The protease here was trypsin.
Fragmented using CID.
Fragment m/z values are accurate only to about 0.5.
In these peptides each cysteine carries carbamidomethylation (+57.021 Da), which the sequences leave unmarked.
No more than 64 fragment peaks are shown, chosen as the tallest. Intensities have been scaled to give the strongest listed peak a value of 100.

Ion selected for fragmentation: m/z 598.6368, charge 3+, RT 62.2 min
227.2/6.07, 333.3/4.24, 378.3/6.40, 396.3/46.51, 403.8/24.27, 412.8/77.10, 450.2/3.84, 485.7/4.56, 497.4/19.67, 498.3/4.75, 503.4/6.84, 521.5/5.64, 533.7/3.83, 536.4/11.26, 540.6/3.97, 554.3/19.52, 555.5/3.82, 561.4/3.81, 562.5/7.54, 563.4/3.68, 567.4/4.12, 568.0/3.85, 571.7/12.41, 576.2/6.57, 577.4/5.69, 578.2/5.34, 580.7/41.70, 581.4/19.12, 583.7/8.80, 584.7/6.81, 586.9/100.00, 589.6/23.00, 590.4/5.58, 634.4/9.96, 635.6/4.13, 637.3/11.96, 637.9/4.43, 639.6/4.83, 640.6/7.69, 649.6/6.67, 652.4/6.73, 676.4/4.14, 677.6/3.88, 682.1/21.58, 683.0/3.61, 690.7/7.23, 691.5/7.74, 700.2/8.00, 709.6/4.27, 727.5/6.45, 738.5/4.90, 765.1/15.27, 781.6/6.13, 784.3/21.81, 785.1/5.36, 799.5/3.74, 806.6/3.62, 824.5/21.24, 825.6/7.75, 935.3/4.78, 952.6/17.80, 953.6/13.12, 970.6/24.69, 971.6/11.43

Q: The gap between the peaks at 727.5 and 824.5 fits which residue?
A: A difference of 97.0 is observed; it matches proline (P), residue mass 97.1.

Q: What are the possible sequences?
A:
  EK[+8.0142]VGVMFGNPETTPGGR[+10.0083] [0.99]

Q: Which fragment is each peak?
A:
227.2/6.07 none, 333.3/4.24 none, 378.3/6.40 none, 396.3/46.51 y4, 403.8/24.27 y8-H2O(2+), 412.8/77.10 y8(2+), 450.2/3.84 none, 485.7/4.56 none, 497.4/19.67 y5, 498.3/4.75 none, 503.4/6.84 b5-H2O, 521.5/5.64 b5, 533.7/3.83 none, 536.4/11.26 none, 540.6/3.97 none, 554.3/19.52 none, 555.5/3.82 none, 561.4/3.81 none, 562.5/7.54 none, 563.4/3.68 none, 567.4/4.12 none, 568.0/3.85 none, 571.7/12.41 y11(2+), 576.2/6.57 none, 577.4/5.69 none, 578.2/5.34 none, 580.7/41.70 none, 581.4/19.12 y6-NH3, 583.7/8.80 none, 584.7/6.81 none, 586.9/100.00 none, 589.6/23.00 none, 590.4/5.58 none, 634.4/9.96 b6-H2O, 635.6/4.13 none, 637.3/11.96 y12(2+), 637.9/4.43 none, 639.6/4.83 none, 640.6/7.69 none, 649.6/6.67 b12(2+), 652.4/6.73 b6, 676.4/4.14 none, 677.6/3.88 none, 682.1/21.58 none, 683.0/3.61 none, 690.7/7.23 none, 691.5/7.74 none, 700.2/8.00 b13(2+), 709.6/4.27 none, 727.5/6.45 y7, 738.5/4.90 none, 765.1/15.27 y15(2+), 781.6/6.13 b7-H2O, 784.3/21.81 none, 785.1/5.36 none, 799.5/3.74 b7, 806.6/3.62 none, 824.5/21.24 y8, 825.6/7.75 y8+i, 935.3/4.78 none, 952.6/17.80 b9-H2O, 953.6/13.12 b9-H2O+i, 970.6/24.69 b9, 971.6/11.43 b9+i

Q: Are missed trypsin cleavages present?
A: No missed cleavages.